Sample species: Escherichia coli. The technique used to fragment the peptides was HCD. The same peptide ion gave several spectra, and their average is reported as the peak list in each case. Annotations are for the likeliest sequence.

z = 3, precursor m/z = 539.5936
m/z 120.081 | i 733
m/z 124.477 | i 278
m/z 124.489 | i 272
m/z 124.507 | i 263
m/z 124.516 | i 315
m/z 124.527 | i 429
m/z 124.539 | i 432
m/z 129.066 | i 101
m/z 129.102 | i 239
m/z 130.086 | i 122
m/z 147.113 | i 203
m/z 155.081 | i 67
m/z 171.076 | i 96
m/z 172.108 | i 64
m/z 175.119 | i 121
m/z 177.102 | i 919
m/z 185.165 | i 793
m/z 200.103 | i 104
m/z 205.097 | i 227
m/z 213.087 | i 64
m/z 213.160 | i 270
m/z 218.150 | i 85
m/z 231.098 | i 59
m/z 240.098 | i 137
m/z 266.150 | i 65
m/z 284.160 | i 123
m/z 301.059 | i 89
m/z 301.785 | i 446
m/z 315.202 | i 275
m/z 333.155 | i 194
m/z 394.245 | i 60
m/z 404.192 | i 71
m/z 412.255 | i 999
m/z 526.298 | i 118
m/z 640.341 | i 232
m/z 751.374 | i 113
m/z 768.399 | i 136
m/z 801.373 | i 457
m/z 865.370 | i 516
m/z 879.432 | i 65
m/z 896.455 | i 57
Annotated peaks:
* 120.081 = imm. F
* 129.102 = y1-H2O
* 130.086 = y1-NH3
* 147.113 = y1
* 172.108 = QA-CO internal
* 177.102 = a2
* 200.103 = QA internal
* 205.097 = b2
* 213.087 = TE-H2O internal
* 218.150 = y2
* 231.098 = TE internal
* 266.150 = PPA internal
* 315.202 = y3
* 333.155 = b3
* 394.245 = y4-H2O
* 404.192 = b4
* 412.255 = y4
* 526.298 = y5
* 640.341 = y6
* 751.374 = y7-NH3
* 768.399 = y7
* 879.432 = y8-NH3
* 896.455 = y8
Peptide candidates:
1. GFQASTEQQNNPPAK (confidence 99%)
Molecular formula: C68H105N21O25
Theoretical neutral mass: 1615.7590 Da
Share of listed intensity explained: 50%
Protein match: Uncharacterized protein YjgR (yjgR, P39342)
Location: 424-438
Organism: Escherichia coli